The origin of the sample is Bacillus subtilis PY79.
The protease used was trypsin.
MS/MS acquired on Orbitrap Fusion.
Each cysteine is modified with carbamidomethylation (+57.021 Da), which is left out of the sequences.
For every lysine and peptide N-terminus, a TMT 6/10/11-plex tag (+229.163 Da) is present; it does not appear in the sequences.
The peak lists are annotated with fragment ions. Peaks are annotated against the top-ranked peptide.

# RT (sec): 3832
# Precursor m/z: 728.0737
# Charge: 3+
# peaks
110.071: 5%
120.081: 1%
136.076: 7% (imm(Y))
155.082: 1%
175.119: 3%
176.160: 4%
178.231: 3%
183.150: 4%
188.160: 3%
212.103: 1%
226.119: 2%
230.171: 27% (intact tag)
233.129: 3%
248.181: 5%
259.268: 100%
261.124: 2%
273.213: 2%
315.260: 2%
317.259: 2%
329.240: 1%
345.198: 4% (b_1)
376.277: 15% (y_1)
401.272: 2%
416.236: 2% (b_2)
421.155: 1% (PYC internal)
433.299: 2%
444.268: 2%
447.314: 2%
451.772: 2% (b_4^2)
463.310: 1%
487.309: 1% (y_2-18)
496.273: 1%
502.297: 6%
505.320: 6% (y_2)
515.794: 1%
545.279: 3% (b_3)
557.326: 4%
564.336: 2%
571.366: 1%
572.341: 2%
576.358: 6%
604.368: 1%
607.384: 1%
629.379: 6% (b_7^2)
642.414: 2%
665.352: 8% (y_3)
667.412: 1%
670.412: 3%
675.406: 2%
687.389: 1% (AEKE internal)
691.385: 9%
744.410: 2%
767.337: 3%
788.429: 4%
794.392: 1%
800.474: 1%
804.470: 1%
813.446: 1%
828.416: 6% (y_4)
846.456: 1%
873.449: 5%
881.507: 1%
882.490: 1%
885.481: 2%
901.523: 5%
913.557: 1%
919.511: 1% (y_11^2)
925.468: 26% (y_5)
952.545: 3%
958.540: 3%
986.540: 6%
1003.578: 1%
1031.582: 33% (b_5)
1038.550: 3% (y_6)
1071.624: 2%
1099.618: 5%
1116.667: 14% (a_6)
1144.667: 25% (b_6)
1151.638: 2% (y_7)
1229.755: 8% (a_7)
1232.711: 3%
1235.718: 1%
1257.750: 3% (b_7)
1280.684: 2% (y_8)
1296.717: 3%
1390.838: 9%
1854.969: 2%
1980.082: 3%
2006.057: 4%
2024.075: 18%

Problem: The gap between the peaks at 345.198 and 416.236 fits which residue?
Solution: Gap: 71.038 | Match: alanine (A) | Residue mass: 71.037

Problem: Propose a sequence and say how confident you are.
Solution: DAEKELLPYCEK, 99%